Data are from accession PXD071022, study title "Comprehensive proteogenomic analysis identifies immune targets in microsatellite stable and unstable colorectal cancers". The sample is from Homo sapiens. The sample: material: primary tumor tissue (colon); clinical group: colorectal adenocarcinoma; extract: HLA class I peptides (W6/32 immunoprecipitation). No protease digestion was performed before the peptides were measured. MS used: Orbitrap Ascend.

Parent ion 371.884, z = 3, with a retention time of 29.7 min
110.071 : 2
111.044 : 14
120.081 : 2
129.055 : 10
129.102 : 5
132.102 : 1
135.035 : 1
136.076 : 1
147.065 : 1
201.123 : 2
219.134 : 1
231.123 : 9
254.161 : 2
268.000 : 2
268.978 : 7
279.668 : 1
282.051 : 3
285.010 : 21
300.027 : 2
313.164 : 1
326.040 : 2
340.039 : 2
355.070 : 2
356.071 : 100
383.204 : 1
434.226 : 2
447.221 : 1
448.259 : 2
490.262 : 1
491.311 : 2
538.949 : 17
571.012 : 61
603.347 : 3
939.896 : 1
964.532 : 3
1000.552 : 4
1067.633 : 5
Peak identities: 132.10 -> y1 +L, 219.13 -> y2 +S, 490.26 -> y4 +RD, 603.35 -> y5 +L, 254.16 -> b2 +RP, 383.20 -> b3 +E, 448.26 -> b7²⁺, 201.12 -> y2-H2O, 964.53 -> b8-H2O
Best match: RPEKLRDSL
Estimated probability: 90%
Mods: none
Share of listed intensity explained: 6%
Backbone bonds with an ion: 6 of 8
From protein: WD repeat-containing and planar cell polarity effector protein fritz homolog (WDPCP, O95876)
Measured neutral mass: 1112.630 Da